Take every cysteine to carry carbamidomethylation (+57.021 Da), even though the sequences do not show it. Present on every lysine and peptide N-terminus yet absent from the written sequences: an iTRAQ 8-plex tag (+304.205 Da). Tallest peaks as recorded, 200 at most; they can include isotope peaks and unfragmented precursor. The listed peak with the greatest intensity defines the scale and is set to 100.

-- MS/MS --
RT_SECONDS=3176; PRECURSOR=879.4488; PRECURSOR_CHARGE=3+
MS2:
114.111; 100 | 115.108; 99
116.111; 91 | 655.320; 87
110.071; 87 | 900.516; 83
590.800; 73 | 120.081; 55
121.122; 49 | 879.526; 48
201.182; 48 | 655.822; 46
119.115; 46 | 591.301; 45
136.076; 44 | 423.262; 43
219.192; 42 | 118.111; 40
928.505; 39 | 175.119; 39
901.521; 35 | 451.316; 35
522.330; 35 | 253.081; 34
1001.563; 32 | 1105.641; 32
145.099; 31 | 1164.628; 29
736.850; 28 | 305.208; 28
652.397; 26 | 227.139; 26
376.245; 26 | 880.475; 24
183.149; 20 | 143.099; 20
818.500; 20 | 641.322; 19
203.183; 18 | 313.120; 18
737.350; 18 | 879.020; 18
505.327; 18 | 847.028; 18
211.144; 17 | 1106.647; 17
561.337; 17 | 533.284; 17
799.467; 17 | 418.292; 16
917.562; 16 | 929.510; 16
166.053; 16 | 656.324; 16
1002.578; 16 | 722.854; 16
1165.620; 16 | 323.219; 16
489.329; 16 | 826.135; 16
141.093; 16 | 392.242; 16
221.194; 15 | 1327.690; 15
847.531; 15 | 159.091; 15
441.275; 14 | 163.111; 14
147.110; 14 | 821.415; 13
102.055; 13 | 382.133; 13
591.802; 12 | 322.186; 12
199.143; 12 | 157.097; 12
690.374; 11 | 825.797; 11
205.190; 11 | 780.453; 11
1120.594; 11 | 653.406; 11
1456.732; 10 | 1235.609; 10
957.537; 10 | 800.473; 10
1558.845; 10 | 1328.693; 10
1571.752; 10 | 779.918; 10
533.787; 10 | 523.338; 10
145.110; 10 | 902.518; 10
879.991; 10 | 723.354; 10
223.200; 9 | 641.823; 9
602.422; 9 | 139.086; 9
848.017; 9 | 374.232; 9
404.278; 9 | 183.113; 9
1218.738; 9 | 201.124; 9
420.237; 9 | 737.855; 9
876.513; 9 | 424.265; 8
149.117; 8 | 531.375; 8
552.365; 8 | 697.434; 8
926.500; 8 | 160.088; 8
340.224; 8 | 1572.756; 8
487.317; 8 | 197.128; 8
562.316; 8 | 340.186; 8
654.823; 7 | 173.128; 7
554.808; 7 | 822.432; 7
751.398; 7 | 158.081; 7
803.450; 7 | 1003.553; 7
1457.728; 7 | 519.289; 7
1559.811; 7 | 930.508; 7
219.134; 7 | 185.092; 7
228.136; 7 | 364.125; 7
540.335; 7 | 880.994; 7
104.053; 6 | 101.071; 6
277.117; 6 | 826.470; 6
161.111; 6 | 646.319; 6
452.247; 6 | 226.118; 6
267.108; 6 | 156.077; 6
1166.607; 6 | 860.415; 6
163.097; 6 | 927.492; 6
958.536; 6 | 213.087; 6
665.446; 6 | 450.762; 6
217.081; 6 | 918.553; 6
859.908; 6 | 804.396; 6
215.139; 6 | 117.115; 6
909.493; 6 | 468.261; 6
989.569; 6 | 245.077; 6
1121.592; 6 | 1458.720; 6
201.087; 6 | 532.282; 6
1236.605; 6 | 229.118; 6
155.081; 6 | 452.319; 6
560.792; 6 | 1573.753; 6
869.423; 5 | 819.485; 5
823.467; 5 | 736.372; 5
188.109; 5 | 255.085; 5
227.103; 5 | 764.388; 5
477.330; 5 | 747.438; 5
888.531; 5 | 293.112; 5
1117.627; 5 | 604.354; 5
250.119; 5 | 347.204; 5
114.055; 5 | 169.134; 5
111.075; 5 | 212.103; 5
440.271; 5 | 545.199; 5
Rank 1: SIFFEHDEYYTPIETLATR 0.99
Mods: only the fixed ones | Chemical formula: C115[13C]7H178N27[15N]O37 | Calculated monoisotopic mass: 2635.3113 Da | Precursor error: +5.0 ppm | Intensity explained: 47% | Cleavages seen: 16 of 18 | Precursor neutral mass: 2635.325 Da
Assignments:
102.055,imm(E)
110.071,imm(H)
111.075,imm(H) isotope
114.111,reporter ion
115.108,reporter ion
116.111,reporter ion
117.115,reporter ion
118.111,reporter ion
119.115,reporter ion
121.122,reporter ion
136.076,imm(Y)
175.119,y1
340.186,PIE internal
347.204,y3
364.125,EHD-H2O internal
382.133,EHD internal
392.242,b1
450.762,y8++
477.330,a2
487.317,b2-H2O
505.327,b2
533.284,b6++
533.787,b6++ isotope
545.199,HDEY internal
561.337,y5
590.800,b7++
591.301,b7++ isotope
591.802,b7++ 2nd isotope
646.319,b8-H2O++
652.397,b3
653.406,b3 isotope
655.320,b8++
655.822,b8++ isotope
656.324,b8++ 2nd isotope
690.374,y6
736.850,b9++
737.350,b9++ isotope
737.855,b9++ 2nd isotope
799.467,b4
800.473,b4 isotope
803.450,y7
859.908,b11-H2O++
860.415,b11-H2O++ isotope
900.516,y8
901.521,y8 isotope
902.518,y8 2nd isotope
928.505,b5
929.510,b5 isotope
930.508,b5 2nd isotope
1001.563,y9
1164.628,y10
1327.690,y11
1328.693,y11 isotope
1456.732,y12
1457.728,y12 isotope
1458.720,y12 2nd isotope
1571.752,y13
1572.756,y13 isotope
1573.753,y13 2nd isotope

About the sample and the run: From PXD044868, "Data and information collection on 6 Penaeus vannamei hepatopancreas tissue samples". Derived from Penaeus vannamei. Sample conditions: material: hepatopancreas; treatment: white spot syndrome virus infection; time: 12 h post infection. Digestion of the proteins employed trypsin. Spectrometer: Q Exactive HF.